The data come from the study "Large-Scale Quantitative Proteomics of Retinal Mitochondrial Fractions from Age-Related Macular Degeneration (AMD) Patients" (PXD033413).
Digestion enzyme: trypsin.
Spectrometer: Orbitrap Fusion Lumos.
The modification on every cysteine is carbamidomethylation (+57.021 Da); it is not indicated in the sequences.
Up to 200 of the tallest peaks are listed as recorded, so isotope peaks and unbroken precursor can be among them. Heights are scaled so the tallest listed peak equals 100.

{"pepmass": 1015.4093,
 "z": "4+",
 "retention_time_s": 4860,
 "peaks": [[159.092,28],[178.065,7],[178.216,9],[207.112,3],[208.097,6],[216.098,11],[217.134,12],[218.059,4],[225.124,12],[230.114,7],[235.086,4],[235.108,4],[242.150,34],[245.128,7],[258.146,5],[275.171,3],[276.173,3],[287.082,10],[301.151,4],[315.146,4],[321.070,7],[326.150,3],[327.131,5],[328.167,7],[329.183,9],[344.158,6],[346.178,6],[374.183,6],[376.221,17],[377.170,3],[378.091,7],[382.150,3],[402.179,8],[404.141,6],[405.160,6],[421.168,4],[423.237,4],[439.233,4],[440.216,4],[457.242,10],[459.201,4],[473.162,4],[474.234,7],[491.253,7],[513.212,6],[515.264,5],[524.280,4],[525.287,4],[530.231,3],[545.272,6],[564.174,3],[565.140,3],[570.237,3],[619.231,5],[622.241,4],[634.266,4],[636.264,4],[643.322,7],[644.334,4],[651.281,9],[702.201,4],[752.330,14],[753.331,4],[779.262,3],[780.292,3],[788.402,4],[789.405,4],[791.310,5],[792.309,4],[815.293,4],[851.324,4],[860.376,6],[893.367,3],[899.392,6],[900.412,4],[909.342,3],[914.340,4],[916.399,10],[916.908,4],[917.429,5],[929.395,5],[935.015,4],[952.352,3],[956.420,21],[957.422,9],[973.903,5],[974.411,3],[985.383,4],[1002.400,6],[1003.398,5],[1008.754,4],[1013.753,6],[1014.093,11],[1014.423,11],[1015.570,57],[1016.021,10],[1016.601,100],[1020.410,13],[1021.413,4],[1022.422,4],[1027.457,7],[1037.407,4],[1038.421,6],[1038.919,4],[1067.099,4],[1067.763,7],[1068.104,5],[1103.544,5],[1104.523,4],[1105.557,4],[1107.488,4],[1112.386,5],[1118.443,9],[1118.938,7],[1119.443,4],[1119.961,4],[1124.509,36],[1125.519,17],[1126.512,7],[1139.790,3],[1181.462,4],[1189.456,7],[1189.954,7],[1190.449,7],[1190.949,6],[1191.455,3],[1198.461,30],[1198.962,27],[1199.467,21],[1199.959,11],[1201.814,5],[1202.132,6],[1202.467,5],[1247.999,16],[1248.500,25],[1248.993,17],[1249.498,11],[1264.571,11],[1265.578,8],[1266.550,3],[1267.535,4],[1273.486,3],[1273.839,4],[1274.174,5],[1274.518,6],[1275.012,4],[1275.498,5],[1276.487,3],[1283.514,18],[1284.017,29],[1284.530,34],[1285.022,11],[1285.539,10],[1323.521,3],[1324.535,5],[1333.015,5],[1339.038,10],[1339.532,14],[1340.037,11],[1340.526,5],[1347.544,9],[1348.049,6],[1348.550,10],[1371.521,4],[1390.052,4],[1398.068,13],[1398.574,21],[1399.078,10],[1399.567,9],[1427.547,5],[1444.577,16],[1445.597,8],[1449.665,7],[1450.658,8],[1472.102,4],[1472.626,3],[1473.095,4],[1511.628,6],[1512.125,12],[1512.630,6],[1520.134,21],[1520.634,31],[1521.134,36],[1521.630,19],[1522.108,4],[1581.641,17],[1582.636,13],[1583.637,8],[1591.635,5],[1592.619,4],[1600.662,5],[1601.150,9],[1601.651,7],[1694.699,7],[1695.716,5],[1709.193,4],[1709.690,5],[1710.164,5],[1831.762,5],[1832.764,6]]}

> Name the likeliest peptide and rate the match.
  LQSGAWGCCPFTQAVCCEDHIHCCPAGFTCDTQK: 99%

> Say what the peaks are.
275.17: y2 | 376.22: y3 | 491.25: y4 | 651.28: y5 | 752.33: y6 | 899.39: y7 | 956.42: y8 | 1027.46: y9 | 1124.51: y10 | 1444.58: y12 | 1581.64: y13 | 791.31: y13^2 | 1694.70: y14 | 1831.76: y15 | 916.40: y15^2 | 973.90: y16^2 | 1038.42: y17^2 | 1118.44: y18^2 | 1198.46: y19^2 | 1248.00: y20^2 | 1283.51: y21^2 | 1347.54: y22^2 | 1398.07: y23^2 | 1520.13: y25^2 | 1013.75: y25^3 | 1067.10: y26^3 | 242.15: b2 | 329.18: b3 | 457.24: b5 | 643.32: b6 | 860.38: b8 | 1020.41: b9 | 258.15: y2-NH3 | 1107.49: y10-NH3 | 1427.55: y12-NH3 | 1189.46: y19-H2O^2 | 1339.04: y22-NH3^2 | 1511.63: y25-NH3^2 | 1591.64: y26-NH3^2 | 225.12: b2-NH3 | 439.23: b5-H2O | 440.22: b5-NH3 | 1002.40: b9-H2O | 216.10: internal-QS | 217.13: internal-PF-CO | 218.06: internal-GC | 230.11: internal-TQ | 245.13: internal-PF | 301.15: internal-TQA | 315.15: internal-GAW | 321.07: internal-CC | 328.17: internal-PFT-H2O | 344.16: internal-QSGA | 346.18: internal-PFT | 378.09: internal-GCC | 402.18: internal-SGAW | 404.14: internal-WGC | 405.16: internal-CPF | 459.20: internal-QAVC | 474.23: internal-PFTQ | 545.27: internal-PFTQA | 564.17: internal-WGCC | 565.14: internal-CCED | 634.27: internal-PAGFTC | 159.09: W immonium | 753.33: y6+i | 916.91: y15^2+i | 957.42: y8+i | 974.41: y16^2+i | 1003.40: b9-H2O+i | 1014.09: y25^3+i | 1014.42: y25^3+2i | 1021.41: b9+i | 1022.42: b9+2i | 1038.92: y17^2+i | 1118.94: y18^2+i | 1119.44: y18^2+2i | 1125.52: y10+i | 1189.95: y19-H2O^2+i | 1190.45: y19-H2O^2+2i | 1190.95: y19-H2O^2+3i | 1198.96: y19^2+i | 1199.47: y19^2+2i | 1199.96: y19^2+3i | 1248.50: y20^2+i | 1248.99: y20^2+2i | 1249.50: y20^2+3i | 1284.02: y21^2+i | 1339.53: y22-NH3^2+i | 1340.04: y22-NH3^2+2i | 1348.05: y22^2+i | 1348.55: y22^2+2i | 1398.57: y23^2+i | 1399.08: y23^2+2i | 1512.13: y25-NH3^2+i | 1512.63: y25-NH3^2+2i | 1520.63: y25^2+i | 1521.13: y25^2+2i | 1521.63: y25^2+3i | 1582.64: y13+i | 1583.64: y13+2i | 1695.72: y14+i | 1832.76: y15+i

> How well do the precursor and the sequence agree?
The error is -2.7 ppm relative to the theoretical m/z of 1015.4121.

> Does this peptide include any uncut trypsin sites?
Zero.

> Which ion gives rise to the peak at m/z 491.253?
Identity of m/z 491.253: y4 - the last 4 residues (DTQK), charge 1+.